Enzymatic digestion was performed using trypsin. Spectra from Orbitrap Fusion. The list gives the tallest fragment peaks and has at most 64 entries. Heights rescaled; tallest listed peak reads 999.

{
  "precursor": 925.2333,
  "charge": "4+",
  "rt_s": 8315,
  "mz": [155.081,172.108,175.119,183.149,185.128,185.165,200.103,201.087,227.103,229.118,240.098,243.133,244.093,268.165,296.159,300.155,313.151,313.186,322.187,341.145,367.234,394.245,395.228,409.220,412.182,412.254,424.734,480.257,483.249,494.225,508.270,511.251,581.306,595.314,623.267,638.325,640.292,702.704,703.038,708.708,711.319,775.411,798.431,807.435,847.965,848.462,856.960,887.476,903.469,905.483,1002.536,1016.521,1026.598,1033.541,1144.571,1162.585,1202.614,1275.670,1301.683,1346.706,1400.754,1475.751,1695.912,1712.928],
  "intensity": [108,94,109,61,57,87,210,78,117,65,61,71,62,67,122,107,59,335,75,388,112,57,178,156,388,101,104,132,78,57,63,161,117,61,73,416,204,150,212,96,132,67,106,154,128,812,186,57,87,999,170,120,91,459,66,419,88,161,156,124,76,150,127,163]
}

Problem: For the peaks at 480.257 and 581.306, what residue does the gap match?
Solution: Gap: 101.049 | Match: threonine (T) | Residue mass: 101.048

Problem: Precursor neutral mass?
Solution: 3696.904 Da, i.e. (m/z − 1.00728) × 4.

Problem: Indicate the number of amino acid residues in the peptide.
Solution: The peptide has 35 residues.

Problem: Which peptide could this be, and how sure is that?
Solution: QALVAEVPHLAQIDQVPENAVEALEQGPLGTASFR
Match probability: 0.99

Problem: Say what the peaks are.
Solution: internal GP = 155.081 | a2 = 172.108 | y1 = 175.119 | internal AL = 185.128 | b2 = 200.103 | internal AE = 201.087 | internal PE = 227.103 | internal EV = 229.118 | internal LE = 243.133 | internal DQ = 244.093 | internal GPL = 268.165 | b3-NH3 = 296.159 | internal VAE = 300.155 | b3 = 313.186 | y2 = 322.187 | internal PEN = 341.145 | b4-H2O = 394.245 | b4-NH3 = 395.228 | y3 = 409.220 | internal PENA = 412.182 | b4 = 412.254 | y8²⁺ = 424.734 | y4 = 480.257 | y10-H2O²⁺ = 508.270 | internal PENAV = 511.251 | y5 = 581.306 | b6-NH3 = 595.314 | y6 = 638.325 | internal PENAVE = 640.292 | b15-H2O²⁺ = 798.431 | b15²⁺ = 807.435 | b16-H2O²⁺ = 847.965 | y8 = 848.462 | y9-H2O = 887.476 | y9 = 905.483 | y10-NH3 = 1016.521 | y10 = 1033.541 | y11-H2O = 1144.571 | y11 = 1162.585 | y12 = 1275.670 | y13 = 1346.706 | y14 = 1475.751 | b16-NH3 = 1695.912 | b16 = 1712.928

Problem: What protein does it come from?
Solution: NADH-quinone oxidoreductase (nuoG, Q5LPS5, Ruegeria pomeroyi), residues 603 to 637.

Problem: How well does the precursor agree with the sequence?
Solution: A theoretical m/z of 925.2351 puts the error at -1.9 ppm.